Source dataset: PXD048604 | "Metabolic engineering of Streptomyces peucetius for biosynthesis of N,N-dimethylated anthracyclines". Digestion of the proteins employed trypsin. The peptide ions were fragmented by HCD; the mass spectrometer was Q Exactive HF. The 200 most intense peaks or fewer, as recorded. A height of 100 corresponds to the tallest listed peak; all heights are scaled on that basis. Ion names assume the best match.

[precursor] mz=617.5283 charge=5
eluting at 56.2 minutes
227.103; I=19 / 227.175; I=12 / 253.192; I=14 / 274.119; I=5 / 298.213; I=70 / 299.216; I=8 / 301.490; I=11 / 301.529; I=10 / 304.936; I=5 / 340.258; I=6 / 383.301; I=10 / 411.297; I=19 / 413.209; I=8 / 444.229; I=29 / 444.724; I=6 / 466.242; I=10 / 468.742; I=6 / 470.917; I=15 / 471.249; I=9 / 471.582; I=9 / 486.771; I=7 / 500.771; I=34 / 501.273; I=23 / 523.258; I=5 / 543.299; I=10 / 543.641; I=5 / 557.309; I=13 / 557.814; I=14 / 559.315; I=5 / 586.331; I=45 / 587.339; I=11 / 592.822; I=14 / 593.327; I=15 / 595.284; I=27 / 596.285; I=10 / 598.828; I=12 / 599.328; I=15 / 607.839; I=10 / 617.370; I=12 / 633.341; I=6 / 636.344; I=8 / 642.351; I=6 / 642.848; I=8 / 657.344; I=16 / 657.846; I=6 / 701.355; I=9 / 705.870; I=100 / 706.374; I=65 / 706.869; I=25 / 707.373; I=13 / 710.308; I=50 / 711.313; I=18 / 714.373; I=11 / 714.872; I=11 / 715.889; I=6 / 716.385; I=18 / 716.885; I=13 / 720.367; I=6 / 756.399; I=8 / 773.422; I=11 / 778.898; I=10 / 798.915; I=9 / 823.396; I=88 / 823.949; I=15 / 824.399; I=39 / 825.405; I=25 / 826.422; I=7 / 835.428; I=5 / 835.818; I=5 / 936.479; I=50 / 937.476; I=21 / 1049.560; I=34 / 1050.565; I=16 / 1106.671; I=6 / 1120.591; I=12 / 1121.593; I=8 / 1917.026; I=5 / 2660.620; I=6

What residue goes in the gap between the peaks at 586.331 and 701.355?
The gap comes to 115.024. The residue that fits is asparagine (N) with deamidation, residue mass 115.027.

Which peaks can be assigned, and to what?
{"586.331": "y(6)+", "701.355": "y(7)+", "543.299": "y(10)++", "592.822": "y(11)++", "657.344": "y(12)++", "705.870": "y(13)++", "470.917": "y(13)+++", "798.915": "y(15)++", "523.258": "b(6)+", "636.344": "b(7)+", "444.229": "b(9)++", "500.771": "b(10)++", "557.309": "b(11)++", "607.839": "b(12)++", "1049.560": "b(20)++", "598.828": "b(12)-H2O++", "599.328": "b(12)-NH3++", "642.351": "b(13)-H2O++", "642.848": "b(13)-NH3++", "778.898": "b(15)-H2O++", "471.249": "y(13)+++ isotope", "471.582": "y(13)+++ 2nd isotope", "501.273": "b(10)++ isotope", "557.814": "b(11)++ isotope", "587.339": "y(6)+ isotope", "593.327": "y(11)++ isotope", "657.846": "y(12)++ isotope", "706.374": "y(13)++ isotope", "706.869": "y(13)++ 2nd isotope", "707.373": "y(13)++ 3rd isotope"}

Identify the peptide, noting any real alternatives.
HAGGTVIHNLITSWSVPEVVREN(+0.98)GGTPVR
How sure: almost certain, 99%

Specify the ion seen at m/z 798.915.
For m/z 798.915, the assignment is y(15)++: the last 15 residues (SVPEVVRENGGTPVR), charge 2+.

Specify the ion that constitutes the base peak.
The signal at m/z 705.870 is annotated y(13)++: the last 13 residues (PEVVRENGGTPVR), charge 2+.

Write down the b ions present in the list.
b6, b7, b9, b10, b11, b12 and b20.

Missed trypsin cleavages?
1 skipped, after R21.